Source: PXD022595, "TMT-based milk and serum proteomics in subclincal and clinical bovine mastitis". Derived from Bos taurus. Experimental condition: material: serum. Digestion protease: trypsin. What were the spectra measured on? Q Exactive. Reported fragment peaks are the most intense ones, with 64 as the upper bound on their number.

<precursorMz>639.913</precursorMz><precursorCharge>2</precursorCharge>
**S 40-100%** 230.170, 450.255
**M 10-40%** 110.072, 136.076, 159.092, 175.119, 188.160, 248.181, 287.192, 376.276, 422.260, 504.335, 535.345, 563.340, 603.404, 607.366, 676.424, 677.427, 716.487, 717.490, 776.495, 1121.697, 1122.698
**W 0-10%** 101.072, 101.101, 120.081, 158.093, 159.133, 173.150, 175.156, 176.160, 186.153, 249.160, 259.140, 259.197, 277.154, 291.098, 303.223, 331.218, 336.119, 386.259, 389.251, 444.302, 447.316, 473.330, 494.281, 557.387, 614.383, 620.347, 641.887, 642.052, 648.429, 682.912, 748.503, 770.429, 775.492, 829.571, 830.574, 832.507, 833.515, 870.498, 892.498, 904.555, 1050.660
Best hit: [+229.1629]-GYILVGAK[+229.1629], almost certain
Modified residues: a TMT 6/10/11-plex tag on the N-terminus and a TMT 6/10/11-plex tag on K8
Formula: C55[13C]8H105N11[15N]2O14
Backbone bonds with an ion: 7 of 7
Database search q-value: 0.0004
Matched peaks: 136.076 is Y immonium; 230.170 is tag ion; 259.197 is a1+; 287.192 is b1+; 376.276 is y1+; 422.260 is a2+; 447.316 is y2+; 450.255 is b2+; 504.335 is y3+; 535.345 is a3+; 563.340 is b3+; 603.404 is y4+; 648.429 is a4+; 676.424 is b4+; 716.487 is y5+; 775.492 is b5+; 829.571 is y6+; 832.507 is b6+